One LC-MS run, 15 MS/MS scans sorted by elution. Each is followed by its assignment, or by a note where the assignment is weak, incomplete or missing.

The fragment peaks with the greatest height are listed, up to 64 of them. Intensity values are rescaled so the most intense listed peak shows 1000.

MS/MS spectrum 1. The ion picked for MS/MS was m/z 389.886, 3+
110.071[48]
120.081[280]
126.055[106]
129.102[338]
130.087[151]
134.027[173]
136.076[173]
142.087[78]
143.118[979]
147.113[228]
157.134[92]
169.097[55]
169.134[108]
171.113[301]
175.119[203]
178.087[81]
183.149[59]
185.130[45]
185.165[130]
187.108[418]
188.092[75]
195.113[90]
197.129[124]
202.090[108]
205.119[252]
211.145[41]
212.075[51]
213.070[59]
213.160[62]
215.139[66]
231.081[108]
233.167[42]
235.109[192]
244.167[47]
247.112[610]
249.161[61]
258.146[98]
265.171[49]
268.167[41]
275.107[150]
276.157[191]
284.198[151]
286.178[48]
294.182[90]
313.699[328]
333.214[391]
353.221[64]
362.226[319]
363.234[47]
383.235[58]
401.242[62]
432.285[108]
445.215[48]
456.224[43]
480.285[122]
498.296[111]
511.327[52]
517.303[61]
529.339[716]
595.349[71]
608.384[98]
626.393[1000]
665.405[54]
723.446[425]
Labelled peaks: 147.11 y1 +K; 333.21 y2 +K[+58.0055]; 432.29 y3 +V; 529.34 y4 +P; 265.17 y4++; 626.39 y5 +P; 313.70 y5++; 723.45 y6 +P; 362.23 y6++; 171.11 b2 +AV; 284.20 b3 +L; 445.22 b4 +C[+58.0055]; 129.10 y1-H2O; 130.09 y1-NH3; 511.33 y4-H2O; 143.12 a2; 169.13 internal PV-CO; 185.17 internal VL-CO; 195.11 internal PP; 197.13 internal PV; 213.16 internal VL; 247.11 internal LC[+58.0055]-CO; 275.11 internal LC[+58.0055]; 286.18 internal VK[+58.0055]; 294.18 internal PPV; 383.24 internal PVK[+58.0055]; 480.29 internal PPVK[+58.0055]
Interpretation: AVLC[+58.0055]PPPVK[+58.0055]K [favoured, 70%]; else AVLC[+58.0055]PPPVKK[+58.0055] [outside chance, 5%]
These differ only in where the modification sits.
Measured neutral mass: 1166.636 Da

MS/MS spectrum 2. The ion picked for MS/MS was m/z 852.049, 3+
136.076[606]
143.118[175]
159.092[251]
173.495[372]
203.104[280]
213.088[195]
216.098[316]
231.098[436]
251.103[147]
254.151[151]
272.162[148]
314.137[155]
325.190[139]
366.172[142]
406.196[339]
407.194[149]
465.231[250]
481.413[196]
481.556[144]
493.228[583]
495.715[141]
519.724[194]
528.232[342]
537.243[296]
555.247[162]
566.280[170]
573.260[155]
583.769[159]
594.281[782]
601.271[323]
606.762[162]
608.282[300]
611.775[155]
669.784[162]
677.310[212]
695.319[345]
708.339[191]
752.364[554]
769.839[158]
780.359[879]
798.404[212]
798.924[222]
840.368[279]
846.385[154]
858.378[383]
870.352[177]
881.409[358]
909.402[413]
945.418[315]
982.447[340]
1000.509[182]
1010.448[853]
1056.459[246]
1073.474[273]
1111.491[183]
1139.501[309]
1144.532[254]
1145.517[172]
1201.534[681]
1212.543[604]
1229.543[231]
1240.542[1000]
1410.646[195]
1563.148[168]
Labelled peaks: 406.20 y4; 493.23 y5 +S; 594.28 y6 +T; 780.36 y7 +W; 909.40 y8 +E; 1010.45 y9 +T; 1139.50 y10 +E; 1240.54 y11 +T; 677.31 y12++ +I; 1410.65 y13 +G; 366.17 b3 +VEH; 608.28 b5 +NQ; 695.32 b6 +S; 858.38 b7 +Y; 945.42 b8 +S; 1073.47 b9 +Q; 537.24 b9++; 1144.53 b10 +A; 1201.53 b11 +G; 601.27 b11++; 708.34 b13++ +IT; 611.78 y11-H2O++; 840.37 b7-H2O; 1056.46 b9-NH3; 528.23 b9-H2O++; 846.39 prec-NH3+++; 203.10 internal TE-CO; 213.09 internal TE-H2O; 216.10 internal QS; 231.10 internal TE; 251.10 internal SY; 254.15 internal GIT-H2O; 272.16 internal GIT; 136.08 imm. Y; 159.09 imm. W
Interpretation: VEHNQSYSQAGITETEWTSGS[+27.9949]SK [uncertain, 45%]; else VEHNQSYSQAGITETEWTSGSS[+27.9949]K [uncertain, 45%]
These differ only in where the modification sits.
Protein match: Lamina-associated polypeptide 2, isoforms beta/gamma (TMPO, P42167)
Measured neutral mass: 2553.125 Da

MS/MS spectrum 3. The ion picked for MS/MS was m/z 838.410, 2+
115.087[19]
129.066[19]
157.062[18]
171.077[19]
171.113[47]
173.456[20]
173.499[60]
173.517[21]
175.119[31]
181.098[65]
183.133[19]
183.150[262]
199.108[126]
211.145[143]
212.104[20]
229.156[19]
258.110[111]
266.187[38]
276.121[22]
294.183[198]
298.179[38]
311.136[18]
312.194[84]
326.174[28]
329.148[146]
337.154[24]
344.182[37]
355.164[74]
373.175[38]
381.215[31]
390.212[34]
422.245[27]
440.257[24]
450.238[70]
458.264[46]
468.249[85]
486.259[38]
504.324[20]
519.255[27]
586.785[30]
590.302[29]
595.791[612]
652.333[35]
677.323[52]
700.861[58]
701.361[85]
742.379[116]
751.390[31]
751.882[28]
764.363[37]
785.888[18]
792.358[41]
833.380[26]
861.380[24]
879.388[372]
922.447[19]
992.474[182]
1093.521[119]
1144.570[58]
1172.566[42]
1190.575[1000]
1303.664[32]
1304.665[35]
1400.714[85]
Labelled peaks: 175.12 y1 +R; 390.21 y3 +NT; 519.26 y4 +E; 677.32 y6 +SA; 792.36 y7 +S[+27.9949]; 879.39 y8 +S; 992.47 y9 +I; 1093.52 y10 +T; 1190.58 y11 +P; 595.79 y11++; 1303.66 y12 +L; 652.33 y12++; 1400.71 y13 +P; 700.86 y13++; 751.39 y14++ +T; 276.12 b3 +SST; 373.18 b4 +P; 486.26 b5 +L; 861.38 y8-H2O; 1172.57 y11-H2O; 586.79 y11-H2O++; 742.38 y14-H2O++; 785.89 y15-H2O++; 157.06 b2-H2O; 258.11 b3-H2O; 355.16 b4-H2O; 468.25 b5-H2O; 458.26 a5; 171.11 internal TP-CO; 181.10 internal TP-H2O; 183.15 internal PL-CO; 199.11 internal TP; 211.15 internal PL; 294.18 internal TPL-H2O; 312.19 internal TPL; 701.36 y13++ M+1; 1304.67 y12 M+1
Interpretation: SSTPLPTISS[+27.9949]SAENTR [favoured, 65%]; else SSTPLPTIS[+27.9949]SSAENTR [outside chance, 25%]
These differ only in where the modification sits.
Protein match: Lamina-associated polypeptide 2, isoform alpha (TMPO, P42166)
Measured neutral mass: 1674.805 Da

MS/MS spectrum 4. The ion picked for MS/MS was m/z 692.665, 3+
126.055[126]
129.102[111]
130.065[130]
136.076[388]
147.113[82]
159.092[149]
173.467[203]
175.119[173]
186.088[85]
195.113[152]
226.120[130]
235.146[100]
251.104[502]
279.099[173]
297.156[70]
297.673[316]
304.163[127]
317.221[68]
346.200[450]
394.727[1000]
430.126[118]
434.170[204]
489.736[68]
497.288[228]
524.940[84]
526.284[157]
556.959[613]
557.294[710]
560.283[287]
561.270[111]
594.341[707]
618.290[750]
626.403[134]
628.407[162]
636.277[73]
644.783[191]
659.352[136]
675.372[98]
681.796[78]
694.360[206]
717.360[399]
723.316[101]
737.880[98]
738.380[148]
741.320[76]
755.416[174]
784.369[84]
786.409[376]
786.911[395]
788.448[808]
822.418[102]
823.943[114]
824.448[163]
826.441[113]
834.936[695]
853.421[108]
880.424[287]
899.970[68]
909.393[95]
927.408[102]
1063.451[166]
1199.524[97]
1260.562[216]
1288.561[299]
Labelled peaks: no assignments
Interpretation: none found
Measured neutral mass: 2074.973 Da

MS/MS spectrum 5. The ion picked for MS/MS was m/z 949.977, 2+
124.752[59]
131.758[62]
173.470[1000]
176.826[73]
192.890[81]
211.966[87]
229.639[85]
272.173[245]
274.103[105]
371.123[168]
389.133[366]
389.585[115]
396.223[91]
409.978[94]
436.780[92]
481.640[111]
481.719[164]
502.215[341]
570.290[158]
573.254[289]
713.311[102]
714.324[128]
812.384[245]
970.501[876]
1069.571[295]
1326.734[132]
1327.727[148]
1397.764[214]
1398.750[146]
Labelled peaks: 272.17 y2 +PR; 970.50 y8; 1069.57 y9 +V; 274.10 b3 +[+27.9949]-STG; 389.13 b4 +D; 502.22 b5 +I; 573.25 b6 +A; 371.12 b4-H2O; 713.31 b8-H2O; 812.38 b9-H2O; 570.29 internal PETNK
Interpretation: [+27.9949]-STGDIAGTVVPETNKEPR [outside chance, 35%]
Measured neutral mass: 1897.939 Da

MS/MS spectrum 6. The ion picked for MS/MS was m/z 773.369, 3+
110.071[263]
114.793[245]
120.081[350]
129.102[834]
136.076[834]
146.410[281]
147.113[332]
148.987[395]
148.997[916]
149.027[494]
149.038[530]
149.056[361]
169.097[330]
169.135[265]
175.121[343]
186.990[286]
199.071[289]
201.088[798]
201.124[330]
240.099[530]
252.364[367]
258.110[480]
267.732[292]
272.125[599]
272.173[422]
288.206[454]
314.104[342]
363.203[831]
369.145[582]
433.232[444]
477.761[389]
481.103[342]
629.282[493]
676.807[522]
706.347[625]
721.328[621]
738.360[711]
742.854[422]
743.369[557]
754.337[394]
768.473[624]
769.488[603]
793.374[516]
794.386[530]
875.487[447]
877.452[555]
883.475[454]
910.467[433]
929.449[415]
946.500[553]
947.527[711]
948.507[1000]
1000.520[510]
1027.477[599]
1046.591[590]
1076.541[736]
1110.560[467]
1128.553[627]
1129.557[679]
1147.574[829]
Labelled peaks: 175.12 y1 +R; 363.20 y3 +ST; 706.35 y6 +DLN[+0.9840]; 793.37 y7 +S; 1027.48 y9 +SF; 883.48 b9; 477.76 b10++ +A; 433.23 b9-H2O++; 1110.56 b12-H2O; 272.13 internal PSS; 120.08 imm. F; 136.08 imm. Y
Interpretation: RLSPPSSSAASSYSFSDLN[+0.9840]STR [probable, 90%]
Calculated monoisotopic mass: 2317.0822 Da
Protein match: Emerin (EMD, P50402)
Measured neutral mass: 2317.085 Da

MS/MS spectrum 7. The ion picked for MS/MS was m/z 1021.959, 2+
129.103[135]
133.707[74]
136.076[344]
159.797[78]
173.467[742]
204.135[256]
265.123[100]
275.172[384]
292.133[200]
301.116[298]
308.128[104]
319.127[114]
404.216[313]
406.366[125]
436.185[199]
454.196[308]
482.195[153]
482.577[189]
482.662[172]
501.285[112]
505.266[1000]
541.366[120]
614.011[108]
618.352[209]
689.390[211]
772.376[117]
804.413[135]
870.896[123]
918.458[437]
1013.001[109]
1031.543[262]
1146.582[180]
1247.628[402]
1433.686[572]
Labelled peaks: 204.14 y2 +GK; 275.17 y3 +A; 404.22 y4 +E; 505.27 y5 +T; 618.35 y6 +I; 689.39 y7 +A; 804.41 y8 +D; 918.46 y9 +N; 1031.54 y10 +L; 1146.58 y11 +D; 1247.63 y12 +T; 1433.69 y14 +GE; 319.13 b4; 482.20 b5 +Y; 129.10 y1-H2O; 772.38 y15-H2O++; 301.12 b4-H2O; 454.20 a5; 292.13 internal YQ; 308.13 internal SGY; 436.19 internal SGYQ; 136.08 imm. Y
Interpretation: SSSGYQGETDLNDAITEAGK [secure, 99%]
Calculated monoisotopic mass: 2041.9076 Da
Protein match: Sorting nexin-9 (SNX9, Q9Y5X1)
Measured neutral mass: 2041.903 Da

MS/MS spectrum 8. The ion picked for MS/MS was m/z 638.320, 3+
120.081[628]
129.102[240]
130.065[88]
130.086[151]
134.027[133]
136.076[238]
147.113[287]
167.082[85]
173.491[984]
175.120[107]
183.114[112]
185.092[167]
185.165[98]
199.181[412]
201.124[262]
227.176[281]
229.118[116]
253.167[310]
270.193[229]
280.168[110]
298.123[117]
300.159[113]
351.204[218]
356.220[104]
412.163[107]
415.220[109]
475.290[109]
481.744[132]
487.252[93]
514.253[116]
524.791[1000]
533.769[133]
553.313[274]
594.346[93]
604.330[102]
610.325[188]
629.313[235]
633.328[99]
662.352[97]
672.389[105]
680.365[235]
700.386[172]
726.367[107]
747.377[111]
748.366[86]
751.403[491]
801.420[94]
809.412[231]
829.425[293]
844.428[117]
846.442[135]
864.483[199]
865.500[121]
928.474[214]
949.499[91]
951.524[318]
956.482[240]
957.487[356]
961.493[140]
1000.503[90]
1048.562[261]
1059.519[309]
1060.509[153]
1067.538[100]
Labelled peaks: 147.11 y1 +K; 351.20 y3 +GF; 680.37 y6 +S[+27.9949]TI; 809.41 y7 +E; 956.48 y8 +F; 270.19 b2 +IR; 553.31 b5 +PGE; 700.39 b6 +F; 829.43 b7 +E; 415.22 b7++; 957.49 b8 +Q; 129.10 y1-H2O; 130.09 y1-NH3; 662.35 y6-H2O; 533.77 y9-H2O++; 253.17 b2-NH3; 175.12 b3-H2O++; 672.39 a6; 120.08 imm. F
Interpretation: IRPGEFEQFES[+27.9949]TIGFK [favoured, 65%]; else IRPGEFEQFEST[+27.9949]IGFK [outside chance, 25%]
These differ only in where the modification sits.
Protein match: Band 4.1-like protein 3 (EPB41L3, Q9Y2J2)
Measured neutral mass: 1911.938 Da

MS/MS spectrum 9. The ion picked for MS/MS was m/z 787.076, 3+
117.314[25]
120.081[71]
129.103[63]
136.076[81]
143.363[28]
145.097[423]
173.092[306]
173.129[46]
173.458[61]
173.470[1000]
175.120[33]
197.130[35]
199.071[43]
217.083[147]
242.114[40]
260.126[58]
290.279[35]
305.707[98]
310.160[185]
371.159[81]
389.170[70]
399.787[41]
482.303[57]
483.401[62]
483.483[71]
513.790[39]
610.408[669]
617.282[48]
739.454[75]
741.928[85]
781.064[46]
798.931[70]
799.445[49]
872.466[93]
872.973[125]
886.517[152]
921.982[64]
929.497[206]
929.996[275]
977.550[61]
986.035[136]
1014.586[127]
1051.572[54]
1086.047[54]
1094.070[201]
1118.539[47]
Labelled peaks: 610.41 y5; 305.71 y5++; 739.45 y6 +E; 886.52 y7 +F; 1014.59 y8 +Q; 798.93 y11++ +DK[+226.0776]L; 872.47 y12++ +F; 929.50 y13++ +N; 986.04 y14++ +I; 1094.07 y16++ +SE; 173.09 b2 +TA; 260.13 b3 +S; 389.17 b4 +E; 129.10 y1-H2O; 242.11 b3-H2O; 371.16 b4-H2O; 145.10 a2; 781.06 prec-H2O+++; 199.07 internal SE-H2O; 217.08 internal SE; 617.28 internal FDK[+226.0776]; 120.08 imm. F; 872.97 y12++ M+1; 930.00 y13++ M+1
Interpretation: TASEINFDK[+226.0776]LQFEPPLRK [probable, 85%]
Calculated monoisotopic mass: 2358.2042 Da
Protein match: Mitogen-activated protein kinase kinase kinase kinase 5 (MAP4K5, Q9Y4K4)
Measured neutral mass: 2358.206 Da

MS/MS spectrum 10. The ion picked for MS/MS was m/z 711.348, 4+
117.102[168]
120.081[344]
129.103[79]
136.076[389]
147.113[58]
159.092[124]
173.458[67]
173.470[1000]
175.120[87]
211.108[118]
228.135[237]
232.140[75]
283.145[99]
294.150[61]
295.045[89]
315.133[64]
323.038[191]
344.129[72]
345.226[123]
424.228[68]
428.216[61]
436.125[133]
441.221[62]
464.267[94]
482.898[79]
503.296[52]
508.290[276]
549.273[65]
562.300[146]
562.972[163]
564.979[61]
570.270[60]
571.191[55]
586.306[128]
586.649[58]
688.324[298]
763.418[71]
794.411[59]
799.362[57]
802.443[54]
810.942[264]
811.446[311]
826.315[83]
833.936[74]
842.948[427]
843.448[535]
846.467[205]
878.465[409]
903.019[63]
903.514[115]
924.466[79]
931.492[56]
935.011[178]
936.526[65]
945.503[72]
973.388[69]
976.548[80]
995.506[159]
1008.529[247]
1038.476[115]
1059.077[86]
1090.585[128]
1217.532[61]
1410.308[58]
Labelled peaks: 147.11 y1 +K; 294.15 y2 +M[+15.9949]; 441.22 y3 +F; 570.27 y4 +E; 794.41 y14++; 842.95 y15++ +P; 562.30 y15+++; 878.47 y16++ +A; 935.01 y17++ +I; 1008.53 y18++ +F; 228.14 b2 +VQ; 826.32 b6; 973.39 b7 +F; 129.10 y1-H2O; 810.94 y15-CH4SO++; 833.94 y15-H2O++; 846.47 y16-CH4SO++; 976.55 y18-CH4SO++; 211.11 b2-NH3; 424.23 internal LYF; 436.13 internal C[+58.0055]C[+58.0055]L; 120.08 imm. F; 136.08 imm. Y; 811.45 y15-CH4SO++ M+1; 843.45 y15++ M+1
Interpretation: VQC[+58.0055]C[+58.0055]LYFIAPSGHGLKPLDIEFM[+15.9949]K selected as M+1 [probable, 90%]
Calculated monoisotopic mass: 2840.3587 Da
Protein match: Septin-7 (SEPTIN7, Q16181)
Measured neutral mass: 2841.363 Da (M+1 peak)

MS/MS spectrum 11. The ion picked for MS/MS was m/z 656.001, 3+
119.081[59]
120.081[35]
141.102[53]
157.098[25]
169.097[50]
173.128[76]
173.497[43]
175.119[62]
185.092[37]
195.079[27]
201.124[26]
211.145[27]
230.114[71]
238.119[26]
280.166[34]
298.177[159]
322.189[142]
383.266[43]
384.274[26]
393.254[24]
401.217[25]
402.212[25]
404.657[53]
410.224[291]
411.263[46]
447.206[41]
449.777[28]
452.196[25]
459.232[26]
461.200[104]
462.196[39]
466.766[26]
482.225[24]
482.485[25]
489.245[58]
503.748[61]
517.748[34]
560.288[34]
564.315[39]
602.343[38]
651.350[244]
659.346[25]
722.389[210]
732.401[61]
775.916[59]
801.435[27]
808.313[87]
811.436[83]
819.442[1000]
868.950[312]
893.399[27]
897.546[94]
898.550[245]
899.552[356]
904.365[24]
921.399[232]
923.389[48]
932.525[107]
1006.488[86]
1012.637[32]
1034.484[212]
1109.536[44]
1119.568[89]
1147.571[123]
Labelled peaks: 175.12 y1 +R; 322.19 y2 +F; 564.32 y4 +IE; 651.35 y5 +S; 722.39 y6 +A; 819.44 y7 +P; 410.22 y7++; 932.53 y8 +L; 466.77 y8++; 732.40 y13++; 775.92 y14++ +S; 811.44 y15++ +A; 868.95 y16++ +D; 230.11 b2 +TQ; 808.31 b8; 921.40 b9 +L; 1034.48 b10 +I; 1147.57 b11 +L; 801.44 y7-H2O; 401.22 y7-H2O++; 904.37 b9-NH3; 893.40 a9; 1006.49 a10; 1119.57 a11; 141.10 internal PA-CO; 169.10 internal PA; 173.13 internal SI-CO; 201.12 internal SI; 211.15 internal LP; 120.08 imm. F
Interpretation: TQDASGPELILPASIEFR + a sodium ion in place of a proton (+21.982 Da) (site open) [probable, 90%]
Protein match: Afadin (AFDN, P55196)
Measured neutral mass: 1964.981 Da

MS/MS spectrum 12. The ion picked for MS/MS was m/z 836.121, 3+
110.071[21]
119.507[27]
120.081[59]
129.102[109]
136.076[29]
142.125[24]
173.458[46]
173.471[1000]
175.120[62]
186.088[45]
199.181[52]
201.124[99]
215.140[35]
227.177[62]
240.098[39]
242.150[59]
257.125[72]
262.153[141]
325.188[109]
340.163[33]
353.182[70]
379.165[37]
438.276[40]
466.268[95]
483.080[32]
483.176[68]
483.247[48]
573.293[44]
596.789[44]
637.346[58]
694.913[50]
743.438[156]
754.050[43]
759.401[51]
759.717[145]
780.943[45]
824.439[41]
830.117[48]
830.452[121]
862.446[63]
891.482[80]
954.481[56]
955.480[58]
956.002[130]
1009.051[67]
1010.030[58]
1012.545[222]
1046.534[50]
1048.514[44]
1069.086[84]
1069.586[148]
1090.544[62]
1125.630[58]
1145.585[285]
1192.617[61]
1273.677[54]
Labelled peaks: 175.12 y1 +R; 862.45 y8; 1048.51 y9 +W; 1145.59 y10 +P; 573.29 y10++; 1273.68 y11 +K; 637.35 y11++; 891.48 y16++; 956.00 y17++ +E; 1012.55 y18++ +L; 1069.09 y19++ +L; 1125.63 y20++ +L; 186.09 b2 +QG; 257.13 b3 +A; 1010.03 b19++; 240.10 b3-NH3; 353.18 b4-NH3; 466.27 b5-NH3; 830.12 prec-H2O+++; 830.45 prec-NH3+++; 242.15 internal GAL; 1069.59 y19++ M+1
Interpretation: QGALLLEQD[-18.0106]GIIKPWMGGEISLR [favoured, 80%]
Measured neutral mass: 2505.341 Da

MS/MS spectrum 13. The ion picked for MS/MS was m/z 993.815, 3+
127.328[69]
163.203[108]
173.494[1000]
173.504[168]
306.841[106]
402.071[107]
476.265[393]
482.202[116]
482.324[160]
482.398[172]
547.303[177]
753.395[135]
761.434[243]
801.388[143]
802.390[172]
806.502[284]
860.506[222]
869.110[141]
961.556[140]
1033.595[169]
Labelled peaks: 476.27 y4; 547.30 y5 +A; 761.43 y7 +TL; 860.51 y8 +V; 961.56 y9 +T; 801.39 b7; 802.39 b7 M+1
Interpretation: IVEC[+58.0055]QGLPIVN[+0.9840]GQC[+58.0055]DPYATVTLAGPFR selected as M+1 [uncertain, 55%]
Measured neutral mass: 2978.423 Da (M+1 peak)

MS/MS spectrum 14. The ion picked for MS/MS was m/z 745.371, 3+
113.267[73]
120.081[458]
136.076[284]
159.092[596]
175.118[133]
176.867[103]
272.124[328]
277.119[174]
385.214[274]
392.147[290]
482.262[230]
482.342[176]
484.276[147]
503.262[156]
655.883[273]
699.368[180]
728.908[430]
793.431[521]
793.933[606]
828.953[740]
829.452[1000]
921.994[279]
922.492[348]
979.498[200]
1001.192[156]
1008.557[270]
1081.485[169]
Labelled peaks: 175.12 y1 +R; 503.26 y4 +AQE; 728.91 y12++; 793.43 y13++ +E; 828.95 y14++ +A; 921.99 y15++ +W; 979.50 y16++ +D; 277.12 b2 +[+27.9949]-TF; 392.15 b3 +D; 1081.49 b8; 120.08 imm. F; 159.09 imm. W; 793.93 y13++ M+1; 829.45 y14++ M+1; 922.49 y15++ M+1
Interpretation: [+27.9949]-TFDWAEFRPIQQALAQER [outside chance, 35%]
Measured neutral mass: 2233.091 Da

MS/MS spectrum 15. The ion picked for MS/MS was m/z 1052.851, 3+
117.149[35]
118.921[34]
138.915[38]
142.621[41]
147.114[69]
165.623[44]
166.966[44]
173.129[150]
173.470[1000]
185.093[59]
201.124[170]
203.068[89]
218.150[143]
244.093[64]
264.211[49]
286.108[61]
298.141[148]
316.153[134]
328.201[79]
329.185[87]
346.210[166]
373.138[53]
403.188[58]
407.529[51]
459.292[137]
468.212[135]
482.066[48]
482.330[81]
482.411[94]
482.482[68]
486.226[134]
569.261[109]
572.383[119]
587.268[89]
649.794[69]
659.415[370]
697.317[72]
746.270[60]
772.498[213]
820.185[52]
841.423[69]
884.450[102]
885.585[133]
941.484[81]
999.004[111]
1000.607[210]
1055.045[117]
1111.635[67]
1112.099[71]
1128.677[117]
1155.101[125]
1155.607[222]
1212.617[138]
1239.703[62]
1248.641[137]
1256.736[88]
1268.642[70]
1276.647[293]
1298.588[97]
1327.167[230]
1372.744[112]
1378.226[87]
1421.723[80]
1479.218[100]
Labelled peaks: 147.11 y1 +K; 218.15 y2 +A; 346.21 y3 +Q; 459.29 y4 +L; 572.38 y5 +L; 659.42 y6 +S; 772.50 y7 +L; 885.59 y8 +L; 1000.61 y9 +D; 1128.68 y10 +Q; 1256.74 y11 +Q; 1055.05 y19++; 1155.10 y21++ +SL; 1212.62 y22++ +D; 1276.65 y24++ +GA; 1327.17 y25++ +T; 201.12 b2 +LS; 316.15 b3 +D; 403.19 b4 +S; 1298.59 b13; 328.20 y3-H2O; 329.19 y3-NH3; 1111.64 y10-NH3; 1239.70 y11-NH3; 298.14 b3-H2O; 486.23 b5-H2O; 587.27 b6-H2O; 173.13 a2; 203.07 internal SD; 244.09 internal DQ; 1155.61 y21++ M+1
Interpretation: LSDSTTGADSLLDISSEADQQDLLSLLQAK, carrying a sodium ion in place of a proton (+21.982 Da) at an undetermined site [probable, 90%]
Protein match: Ankycorbin (RAI14, Q9P0K7)
Measured neutral mass: 3155.531 Da

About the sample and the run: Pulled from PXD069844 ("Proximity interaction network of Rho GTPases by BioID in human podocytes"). The sample originates from Homo sapiens. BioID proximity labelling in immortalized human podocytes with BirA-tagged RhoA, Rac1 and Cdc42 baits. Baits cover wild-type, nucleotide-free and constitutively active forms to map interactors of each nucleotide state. Doxycycline-induced BirA-Rho GTPase, 50 uM biotin 16 h, RIPA lysis, streptavidin pulldown, gel stacking band, trypsin digestion, nanoLC 3 h gradient, Orbitrap Fusion HCD, Mascot search. The sample: material: immortalized podocytes, streptavidin pulldown; treatment: BioID bait Rac1; genotype: wild type. The digesting enzyme was trypsin. The instrument in this experiment was Orbitrap Fusion.